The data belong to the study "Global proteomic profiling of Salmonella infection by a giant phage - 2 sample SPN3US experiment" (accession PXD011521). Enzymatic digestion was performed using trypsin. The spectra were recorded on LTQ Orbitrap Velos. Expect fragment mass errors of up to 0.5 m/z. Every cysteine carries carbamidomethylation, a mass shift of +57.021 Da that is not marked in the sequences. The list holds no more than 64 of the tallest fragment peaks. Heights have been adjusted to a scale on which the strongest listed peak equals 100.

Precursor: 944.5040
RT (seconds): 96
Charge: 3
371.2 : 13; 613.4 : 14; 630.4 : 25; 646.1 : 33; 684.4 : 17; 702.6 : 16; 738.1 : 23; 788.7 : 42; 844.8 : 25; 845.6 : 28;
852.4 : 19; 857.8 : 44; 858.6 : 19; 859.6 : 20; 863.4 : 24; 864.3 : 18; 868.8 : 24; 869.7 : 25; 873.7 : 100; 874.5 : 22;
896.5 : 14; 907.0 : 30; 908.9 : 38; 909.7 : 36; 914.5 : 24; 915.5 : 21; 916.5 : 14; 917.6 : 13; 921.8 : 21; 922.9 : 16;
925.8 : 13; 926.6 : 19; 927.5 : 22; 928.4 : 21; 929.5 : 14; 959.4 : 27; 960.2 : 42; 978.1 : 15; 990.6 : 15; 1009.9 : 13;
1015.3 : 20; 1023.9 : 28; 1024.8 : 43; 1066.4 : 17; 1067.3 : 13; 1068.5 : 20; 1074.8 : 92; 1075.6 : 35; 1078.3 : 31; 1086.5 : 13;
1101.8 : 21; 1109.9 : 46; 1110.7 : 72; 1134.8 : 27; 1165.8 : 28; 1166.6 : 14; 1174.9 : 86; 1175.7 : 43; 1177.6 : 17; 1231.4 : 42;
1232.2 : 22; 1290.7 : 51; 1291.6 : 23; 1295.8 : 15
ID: LEQIEATETAGITALPGAVDLLNHLNK
Confidence: 99%
Formula: C124H207N33O42
Theoretical neutral mass: 2830.5076 Da
Intensity explained: 44%
Order not shown by the fragments: E2-Q3, G11-I12, P16-K27
What each peak is: 371.2: b3; 613.4: b5; 646.1: y12++; 684.4: b6; 702.6: y13++; 738.1: y14++; 788.7: y15++; 873.7: y17++; 896.5: b8-H2O; 907.0: y26+++; 908.9: y18++; 914.5: b8; 1015.3: b9 or y20-H2O++; 1023.9: y20++; 1068.5: b10-H2O; 1074.8: y21++; 1086.5: b10; 1109.9: y22++; 1174.9: y23++; 1231.4: y24++; 1290.7: y12; 1291.6: y12 isotope